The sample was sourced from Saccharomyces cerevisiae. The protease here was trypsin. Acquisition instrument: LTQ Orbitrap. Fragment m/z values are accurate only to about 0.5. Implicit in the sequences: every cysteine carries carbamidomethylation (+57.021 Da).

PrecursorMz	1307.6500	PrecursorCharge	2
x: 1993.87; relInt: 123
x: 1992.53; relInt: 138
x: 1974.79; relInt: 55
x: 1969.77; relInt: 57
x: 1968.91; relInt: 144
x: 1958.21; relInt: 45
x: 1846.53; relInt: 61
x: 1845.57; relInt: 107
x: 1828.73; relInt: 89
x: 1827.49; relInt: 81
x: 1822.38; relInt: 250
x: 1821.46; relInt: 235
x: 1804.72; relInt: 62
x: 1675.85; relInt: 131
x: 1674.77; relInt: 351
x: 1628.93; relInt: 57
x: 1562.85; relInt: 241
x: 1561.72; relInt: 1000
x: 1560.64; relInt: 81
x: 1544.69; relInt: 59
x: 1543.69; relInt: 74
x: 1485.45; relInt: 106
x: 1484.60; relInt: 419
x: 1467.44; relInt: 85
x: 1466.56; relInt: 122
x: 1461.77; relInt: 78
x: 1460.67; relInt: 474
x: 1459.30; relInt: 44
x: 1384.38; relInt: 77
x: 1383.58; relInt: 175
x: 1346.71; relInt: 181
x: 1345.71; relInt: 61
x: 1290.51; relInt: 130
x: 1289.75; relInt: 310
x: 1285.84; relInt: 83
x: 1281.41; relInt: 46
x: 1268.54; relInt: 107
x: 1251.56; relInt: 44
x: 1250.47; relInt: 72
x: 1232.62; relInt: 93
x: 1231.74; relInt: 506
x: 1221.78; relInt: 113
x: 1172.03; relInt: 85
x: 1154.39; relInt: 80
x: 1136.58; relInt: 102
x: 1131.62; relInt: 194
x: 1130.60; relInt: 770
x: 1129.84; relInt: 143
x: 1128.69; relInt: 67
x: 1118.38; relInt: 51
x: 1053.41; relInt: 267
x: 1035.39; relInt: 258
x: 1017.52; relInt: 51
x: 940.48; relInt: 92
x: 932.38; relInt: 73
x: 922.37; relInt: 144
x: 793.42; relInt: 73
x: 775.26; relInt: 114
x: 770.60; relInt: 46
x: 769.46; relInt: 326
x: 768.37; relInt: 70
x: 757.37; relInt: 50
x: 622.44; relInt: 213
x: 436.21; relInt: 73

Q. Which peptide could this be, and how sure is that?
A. TAVSGETFFITNDTPTYFWALAR(+6)
Probability correct: 0.99

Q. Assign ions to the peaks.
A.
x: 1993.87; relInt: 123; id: unknown
x: 1992.53; relInt: 138; id: unknown
x: 1974.79; relInt: 55; id: b18-H2O
x: 1969.77; relInt: 57; id: y16+i
x: 1968.91; relInt: 144; id: y16
x: 1958.21; relInt: 45; id: unknown
x: 1846.53; relInt: 61; id: b17+i
x: 1845.57; relInt: 107; id: b17
x: 1828.73; relInt: 89; id: unknown
x: 1827.49; relInt: 81; id: unknown
x: 1822.38; relInt: 250; id: unknown
x: 1821.46; relInt: 235; id: unknown
x: 1804.72; relInt: 62; id: y15-NH3
x: 1675.85; relInt: 131; id: y14+i
x: 1674.77; relInt: 351; id: y14
x: 1628.93; relInt: 57; id: unknown
x: 1562.85; relInt: 241; id: y13+i
x: 1561.72; relInt: 1000; id: y13
x: 1560.64; relInt: 81; id: unknown
x: 1544.69; relInt: 59; id: unknown
x: 1543.69; relInt: 74; id: y13-H2O
x: 1485.45; relInt: 106; id: b14+i
x: 1484.60; relInt: 419; id: b14
x: 1467.44; relInt: 85; id: b14-H2O+i
x: 1466.56; relInt: 122; id: b14-H2O
x: 1461.77; relInt: 78; id: y12+i
x: 1460.67; relInt: 474; id: y12
x: 1459.30; relInt: 44; id: unknown
x: 1384.38; relInt: 77; id: b13+i
x: 1383.58; relInt: 175; id: b13
x: 1346.71; relInt: 181; id: y11
x: 1345.71; relInt: 61; id: unknown
x: 1290.51; relInt: 130; id: unknown
x: 1289.75; relInt: 310; id: unknown
x: 1285.84; relInt: 83; id: unknown
x: 1281.41; relInt: 46; id: unknown
x: 1268.54; relInt: 107; id: b12
x: 1251.56; relInt: 44; id: unknown
x: 1250.47; relInt: 72; id: b12-H2O
x: 1232.62; relInt: 93; id: y10+i
x: 1231.74; relInt: 506; id: y10
x: 1221.78; relInt: 113; id: y21^2
x: 1172.03; relInt: 85; id: y20^2
x: 1154.39; relInt: 80; id: b11
x: 1136.58; relInt: 102; id: b11-H2O
x: 1131.62; relInt: 194; id: y9+i
x: 1130.60; relInt: 770; id: y9
x: 1129.84; relInt: 143; id: unknown
x: 1128.69; relInt: 67; id: y19^2
x: 1118.38; relInt: 51; id: unknown
x: 1053.41; relInt: 267; id: b10
x: 1035.39; relInt: 258; id: b10-H2O or y17^2
x: 1017.52; relInt: 51; id: unknown
x: 940.48; relInt: 92; id: b9
x: 932.38; relInt: 73; id: y7
x: 922.37; relInt: 144; id: b9-H2O
x: 793.42; relInt: 73; id: b8
x: 775.26; relInt: 114; id: b8-H2O
x: 770.60; relInt: 46; id: y6+i
x: 769.46; relInt: 326; id: y6
x: 768.37; relInt: 70; id: unknown
x: 757.37; relInt: 50; id: unknown
x: 622.44; relInt: 213; id: y5
x: 436.21; relInt: 73; id: y4

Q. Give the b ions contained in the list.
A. b8, b9, b10, b11, b12, b13, b14 and b17.